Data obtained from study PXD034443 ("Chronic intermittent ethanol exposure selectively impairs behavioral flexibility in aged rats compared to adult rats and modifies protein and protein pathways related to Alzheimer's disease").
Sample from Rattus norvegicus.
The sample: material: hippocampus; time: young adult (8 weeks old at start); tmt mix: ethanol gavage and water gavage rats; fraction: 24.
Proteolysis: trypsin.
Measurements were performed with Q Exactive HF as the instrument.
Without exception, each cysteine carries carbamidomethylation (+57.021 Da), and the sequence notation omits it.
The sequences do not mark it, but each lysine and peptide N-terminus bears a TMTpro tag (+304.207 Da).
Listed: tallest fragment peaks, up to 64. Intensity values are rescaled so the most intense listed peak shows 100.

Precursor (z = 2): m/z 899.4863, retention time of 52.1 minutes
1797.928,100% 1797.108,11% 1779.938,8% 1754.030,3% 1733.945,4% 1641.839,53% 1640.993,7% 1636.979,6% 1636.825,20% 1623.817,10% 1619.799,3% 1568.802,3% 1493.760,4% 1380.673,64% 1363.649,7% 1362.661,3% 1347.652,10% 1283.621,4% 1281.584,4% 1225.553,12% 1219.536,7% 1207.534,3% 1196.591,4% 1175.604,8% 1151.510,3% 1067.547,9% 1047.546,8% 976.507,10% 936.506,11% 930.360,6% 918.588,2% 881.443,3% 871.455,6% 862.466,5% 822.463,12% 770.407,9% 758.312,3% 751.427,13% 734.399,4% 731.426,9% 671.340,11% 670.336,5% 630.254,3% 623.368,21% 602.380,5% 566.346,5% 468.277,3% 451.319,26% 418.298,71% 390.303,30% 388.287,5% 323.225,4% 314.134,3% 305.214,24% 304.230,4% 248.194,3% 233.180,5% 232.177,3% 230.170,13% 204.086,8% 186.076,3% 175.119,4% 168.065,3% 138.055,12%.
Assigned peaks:
451.319 → y1 +K
566.346 → y2 +D
623.368 → y3 +G
751.427 → y4 +Q
822.463 → y5 +A
936.506 → y6 +N
1067.547 → y7 +M
1196.591 → y8 +E
1283.621 → y9 +S
1380.673 → y10 +P
418.298 → b1 +L
602.380 → b3 +PS
731.426 → b4 +E
862.466 → b5 +M
976.507 → b6 +N
1047.546 → b7 +A
1175.604 → b8 +Q
1347.652 → b10 +GD
734.399 → y4-NH3
1362.661 → y10-H2O
1363.649 → y10-NH3
390.303 → a1
314.134 → internal PSE
630.254 → internal PSEMNA
305.214 → intact tag
Possible sequences:
- LPSEMNAQGDK	99%
Modifications: only the fixed ones
Molecular formula: C64[13C]14H130N16[15N]4O25S
Error: -0.4 ppm
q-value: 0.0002